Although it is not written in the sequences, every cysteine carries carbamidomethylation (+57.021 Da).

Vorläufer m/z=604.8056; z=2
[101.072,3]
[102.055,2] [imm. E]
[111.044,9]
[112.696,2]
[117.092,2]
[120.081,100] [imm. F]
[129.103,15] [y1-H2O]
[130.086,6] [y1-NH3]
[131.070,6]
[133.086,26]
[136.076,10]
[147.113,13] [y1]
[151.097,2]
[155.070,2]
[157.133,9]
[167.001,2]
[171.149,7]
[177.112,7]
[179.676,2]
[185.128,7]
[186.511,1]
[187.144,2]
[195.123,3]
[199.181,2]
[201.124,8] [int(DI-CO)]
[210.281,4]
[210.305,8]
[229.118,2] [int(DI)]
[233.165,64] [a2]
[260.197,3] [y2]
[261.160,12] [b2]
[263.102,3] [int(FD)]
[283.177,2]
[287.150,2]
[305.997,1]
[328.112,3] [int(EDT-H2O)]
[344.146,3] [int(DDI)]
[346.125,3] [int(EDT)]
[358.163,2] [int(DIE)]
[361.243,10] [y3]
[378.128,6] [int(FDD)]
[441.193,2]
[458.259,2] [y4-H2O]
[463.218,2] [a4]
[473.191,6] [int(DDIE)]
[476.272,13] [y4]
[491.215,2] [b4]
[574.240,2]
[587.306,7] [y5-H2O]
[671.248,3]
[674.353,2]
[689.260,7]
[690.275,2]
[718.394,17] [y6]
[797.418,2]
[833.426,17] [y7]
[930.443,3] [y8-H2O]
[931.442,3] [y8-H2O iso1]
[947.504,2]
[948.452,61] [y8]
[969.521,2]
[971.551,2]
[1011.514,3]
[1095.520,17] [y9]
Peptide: LFDDIEDTLK
P(correct): 99%
Chemical formula: C54H85N11O20 | Monoisotopic mass: 1207.5972 Da | Precursor error: -0.5 ppm | Intensity explained: 73% | Cleavages seen: 8 of 9 | Protein: Hydrolase, HAD superfamily, subfamily IA (CD630_25730, Q182R1) | Taxon: Clostridioides difficile | Order not shown by the fragments: I5-E6

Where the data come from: The sample is from Clostridioides difficile 630. Conditions of this sample: strain: 630; material: spores; extract: total spore proteins, urea 8 M. The protein sample was treated with trypsin for digestion. Instrument: Q Exactive HF; fragmentation: HCD.